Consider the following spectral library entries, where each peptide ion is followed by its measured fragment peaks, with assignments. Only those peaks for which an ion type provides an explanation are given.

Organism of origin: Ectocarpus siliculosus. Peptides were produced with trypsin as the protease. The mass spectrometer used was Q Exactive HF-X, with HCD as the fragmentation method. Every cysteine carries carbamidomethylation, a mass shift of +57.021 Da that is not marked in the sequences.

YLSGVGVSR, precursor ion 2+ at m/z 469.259
72.082	90	immonium V
86.097	363	immonium L/I
112.087	14	immonium R-NH3
129.103	87	internal GV-CO
136.076	999	immonium Y
157.096	13	internal GV
158.093	17	y1-NH3
173.129	24	internal LS-CO
175.119	105	y1
201.123	39	internal LS
226.119	14	internal SGV-H2O
244.128	28	internal SGV
245.124	38	y2-NH3
249.160	779	a2
262.151	23	y2
277.155	150	b2
301.150	19	internal SGVG
361.221	17	y3
378.724	14	y8-H2O^2
401.210	12	y4-NH3
418.241	171	y4
517.311	43	y5
574.332	129	y6
643.351	25	y7-H2O
661.363	867	y7
756.430	14	y8-H2O
774.444	72	y8
Confidence: confident, 99%

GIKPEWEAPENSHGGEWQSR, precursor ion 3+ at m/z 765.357
175.119	127	y1
199.108	107	internal PE-CO
227.103	263	internal PE
262.149	52	y2
316.129	59	internal EW
387.164	87	internal WEA
413.180	138	internal PEW
478.719	89	y8^2
522.232	50	y9^2
542.224	191	internal PEWE
576.292	120	y4
613.260	203	internal PEWEA
665.956	136	y17^3
692.305	397	y12^2
708.657	286	y18^3
727.824	247	y13^2
762.356	123	y6
783.333	49	y14-H2O^2
783.837	55	y14-NH3^2
792.346	93	y14^2
792.849	108	y14^2 M+1
819.375	427	y7
876.876	63	y15-NH3^2
885.384	238	y15^2
949.911	62	y16^2
950.408	100	y16^2 M+1
956.434	154	y8
989.423	62	y17-H2O^2
989.925	160	y17-NH3^2
998.433	999	y17^2
1043.456	100	y9
1062.494	65	y18^2
1157.513	75	y10
1383.608	549	y12
1454.643	133	y13
Confidence: confident, 99%

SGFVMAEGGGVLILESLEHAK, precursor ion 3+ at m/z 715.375
175.090	87	internal MA-CO
199.181	70	internal LI-CO
201.087	71	internal AE
201.123	96	y2-NH3
203.086	102	internal MA
203.121	267	internal VM-CO
218.150	67	y2
219.149	153	internal FV-CO
227.175	62	internal LI
231.117	214	internal VM
247.144	73	internal FV
271.140	102	internal GGGV
292.129	999	b3
332.126	60	internal MAE
355.209	186	y3
363.205	141	a4
391.198	216	b4
484.252	110	y4
597.340	74	y5
684.368	304	y6
711.900	116	y14^2
776.421	86	y15^2
795.404	59	y7-H2O
811.941	151	y16^2
813.411	391	y7
877.465	113	y17^2
926.495	753	y8
1039.579	532	y9
1152.662	545	y10
1308.746	67	y12
1422.792	144	y14
Confidence: confident, 99%

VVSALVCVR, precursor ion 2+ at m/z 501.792
72.082	572	immonium V
86.097	999	immonium L/I
133.043	225	immonium C(cam)
171.149	627	a2
175.119	280	y1
199.145	223	b2
434.219	65	y3
516.255	216	y4-NH3
533.285	263	y4
646.370	97	y5
717.406	53	y6
804.440	462	y7
Confidence: confident, 99%